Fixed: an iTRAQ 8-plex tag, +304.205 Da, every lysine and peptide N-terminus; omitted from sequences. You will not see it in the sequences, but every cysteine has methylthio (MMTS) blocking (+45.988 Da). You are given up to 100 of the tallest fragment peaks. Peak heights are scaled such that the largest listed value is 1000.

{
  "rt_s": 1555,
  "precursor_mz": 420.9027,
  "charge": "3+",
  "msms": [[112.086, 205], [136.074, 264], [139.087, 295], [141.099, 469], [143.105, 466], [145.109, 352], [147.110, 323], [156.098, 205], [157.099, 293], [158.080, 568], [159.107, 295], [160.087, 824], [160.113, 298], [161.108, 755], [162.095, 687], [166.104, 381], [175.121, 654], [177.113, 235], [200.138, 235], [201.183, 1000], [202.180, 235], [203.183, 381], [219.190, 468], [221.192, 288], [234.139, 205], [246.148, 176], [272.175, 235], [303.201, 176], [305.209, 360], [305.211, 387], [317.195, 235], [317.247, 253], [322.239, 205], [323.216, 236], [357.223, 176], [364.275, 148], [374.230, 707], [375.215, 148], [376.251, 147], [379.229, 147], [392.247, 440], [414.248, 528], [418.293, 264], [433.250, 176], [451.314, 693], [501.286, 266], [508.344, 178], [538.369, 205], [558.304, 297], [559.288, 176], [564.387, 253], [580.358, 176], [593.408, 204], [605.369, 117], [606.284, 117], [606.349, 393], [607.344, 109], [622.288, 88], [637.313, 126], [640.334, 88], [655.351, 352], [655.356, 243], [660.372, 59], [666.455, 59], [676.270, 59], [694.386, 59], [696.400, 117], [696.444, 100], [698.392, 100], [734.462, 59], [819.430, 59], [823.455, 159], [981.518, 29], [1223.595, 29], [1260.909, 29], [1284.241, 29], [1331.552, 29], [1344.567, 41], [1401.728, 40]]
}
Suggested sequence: SVDPGSPAAR (prob. 0.90)
PTMs: only the fixed ones
Chemical formula: C46[13C]7H89N16[15N]O18
Precursor error: +6.8 ppm
Cleavages seen: 7 of 9
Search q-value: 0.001
Source protein: Na(+)/H(+) exchange regulatory cofactor NHE-RF2 (NHERF2, Q15599)
Location: 178-187
Organism: Homo sapiens
Labelled peaks:
y1 +R 175.121
y3 +AA 317.195
y4 +P 414.248
y5 +S 501.286
y6 +G 558.304
y7 +P 655.351
b1 +S 392.247
b3 +VD 606.349
imm R-17 112.086

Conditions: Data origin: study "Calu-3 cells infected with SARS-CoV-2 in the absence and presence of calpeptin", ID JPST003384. In terms of species, the sample is from Homo sapiens. The sample: strain: Calu-3; material: cells. Proteolysis was carried out with trypsin. These spectra were measured on TripleTOF 5600.